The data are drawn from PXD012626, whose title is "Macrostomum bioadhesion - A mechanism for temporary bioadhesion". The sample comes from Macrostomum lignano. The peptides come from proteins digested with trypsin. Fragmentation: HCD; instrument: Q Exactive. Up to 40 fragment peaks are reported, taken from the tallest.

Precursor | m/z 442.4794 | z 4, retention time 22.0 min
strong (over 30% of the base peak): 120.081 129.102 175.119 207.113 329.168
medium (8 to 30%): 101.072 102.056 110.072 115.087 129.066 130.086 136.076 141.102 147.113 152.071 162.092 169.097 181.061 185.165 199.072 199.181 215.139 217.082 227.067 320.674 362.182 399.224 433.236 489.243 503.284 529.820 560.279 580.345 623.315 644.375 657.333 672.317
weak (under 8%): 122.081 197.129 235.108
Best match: SFEDETTQSKRPITK - 90%
Mods: none | Formula: C75H123N21O28 | Calculated monoisotopic mass: 1765.8846 Da | Precursor error: +2.2 ppm | Cleavages seen: 4 of 14 | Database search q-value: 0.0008 | Measured neutral mass: 1765.888 Da | Order taken from the database: S1-F2, E3-E5, T7-T14
Assignments:
- imm(Q), 101.072
- imm(E), 102.056
- imm(F), 120.081
- y1-H2O, 129.102
- y1-NH3, 130.086
- y1, 147.113
- a2, 207.113
- b2, 235.108
- y9++, 529.820
- y10++, 580.345